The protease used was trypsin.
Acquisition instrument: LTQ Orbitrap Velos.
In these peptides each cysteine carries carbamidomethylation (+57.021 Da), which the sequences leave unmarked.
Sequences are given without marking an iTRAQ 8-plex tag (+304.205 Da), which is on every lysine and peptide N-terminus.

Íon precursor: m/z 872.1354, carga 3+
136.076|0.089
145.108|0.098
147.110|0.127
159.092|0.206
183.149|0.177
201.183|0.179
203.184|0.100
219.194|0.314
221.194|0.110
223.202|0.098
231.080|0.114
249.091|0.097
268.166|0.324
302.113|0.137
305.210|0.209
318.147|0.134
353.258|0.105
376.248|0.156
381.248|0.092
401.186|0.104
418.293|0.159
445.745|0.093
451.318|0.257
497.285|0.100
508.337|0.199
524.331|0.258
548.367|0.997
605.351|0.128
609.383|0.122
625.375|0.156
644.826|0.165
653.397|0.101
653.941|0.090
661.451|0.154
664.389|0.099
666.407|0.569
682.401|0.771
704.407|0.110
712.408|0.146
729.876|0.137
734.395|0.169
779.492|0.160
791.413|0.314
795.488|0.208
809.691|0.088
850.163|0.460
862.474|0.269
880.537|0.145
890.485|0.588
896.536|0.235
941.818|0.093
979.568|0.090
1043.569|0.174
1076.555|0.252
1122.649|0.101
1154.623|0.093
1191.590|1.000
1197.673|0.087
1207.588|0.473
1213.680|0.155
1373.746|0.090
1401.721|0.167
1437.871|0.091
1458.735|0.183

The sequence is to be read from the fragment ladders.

The precursor sits at m/z 872.1354 with charge 3+, so the neutral mass is 2613.384 Da.

The y ions, taken from the C-terminus, build up from water plus a proton (19.018):
y1 451.318: +432.300 = K(+304.21)
y2 508.337: +57.019 = G
y3 609.383: +101.046 = T
y4 666.407: +57.024 = G
y5 779.492: +113.085 = L/I
y6 880.537: +101.045 = T
y7 1043.569: +163.032 = M(+31.99)
y9 1213.680: +170.111 = a mass that would fit A + V, or G + L/I
Delta mass, final y ion to intact peptide (MH+): 1400.71 = residues not identified by this step

The b ions, taken from the N-terminus, build up from a proton (1.007):
b1 376.248: +375.241 = A with the terminal +304.21
b3 605.351: +229.103 = a mass that would fit Q + T
b4 734.395: +129.044 = E
b5 791.413: +57.018 = G
b6 890.485: +99.072 = V
b7 1076.555: +186.070 = W
b8 1191.590: +115.035 = D
b10 1401.721: +210.131 = a mass that would fit L/I + P
b11 1458.735: +57.014 = G

b 1458.735 plus y 1043.569 differs from the neutral mass plus two protons by 113.09 = L/I

Partial sequence: A<gap 229.103>EGVWD<gap 210.131>GLM[Dioxidation]TLGTGK. L stands for leucine or isoleucine, which have the same mass.

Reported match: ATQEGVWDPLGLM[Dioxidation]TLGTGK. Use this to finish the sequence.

229.103 Da is TQ, whose residues add up to 229.106.
210.131 Da is PL, whose residues add up to 210.137.
Calculated mass 2613.393 Da; observed 2613.384 Da.

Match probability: 0.90
Interpreted peaks:
mz,ion
159.092,imm(W)
268.166,int PLG
305.210,intact tag
376.248,b1
381.248,y5-H2O++
451.318,y1
508.337,y2
605.351,b3
609.383,y3
666.407,y4
712.408,y11++
734.395,b4
779.492,y5
791.413,b5
880.537,y6
890.485,b6
1043.569,y7
1076.555,b7
1191.590,b8
1213.680,y9
1401.721,b10
1458.735,b11